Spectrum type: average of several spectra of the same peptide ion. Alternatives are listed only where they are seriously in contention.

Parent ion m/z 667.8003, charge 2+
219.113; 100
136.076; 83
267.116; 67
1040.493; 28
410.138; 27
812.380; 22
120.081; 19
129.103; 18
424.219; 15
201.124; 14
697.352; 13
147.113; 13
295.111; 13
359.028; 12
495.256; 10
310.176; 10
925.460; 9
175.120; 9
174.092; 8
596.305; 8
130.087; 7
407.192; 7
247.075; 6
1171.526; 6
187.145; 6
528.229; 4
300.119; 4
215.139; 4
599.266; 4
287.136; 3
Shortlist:
1. YMDIDTTANYK [0.99]
PTMs: none; Monoisotopic mass: 1333.5860 Da; Matched intensity: 67%; Order taken from the database: none
Assigned peaks:
147.113 y_1
310.176 y_2
424.219 y_3
495.256 y_4
596.305 y_5
697.352 y_6
812.380 y_7
925.460 y_8
1040.493 y_9
1171.526 y_10
295.111 b_2
410.138 b_3
129.103 y_1-H2O
130.087 y_1-NH3
407.192 y_3-NH3
267.116 a_2
247.075 int. MD
287.136 int. TAN
136.076 imm. Y

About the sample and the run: Organism(s): Escherichia coli. Fragmentation technique: HCD.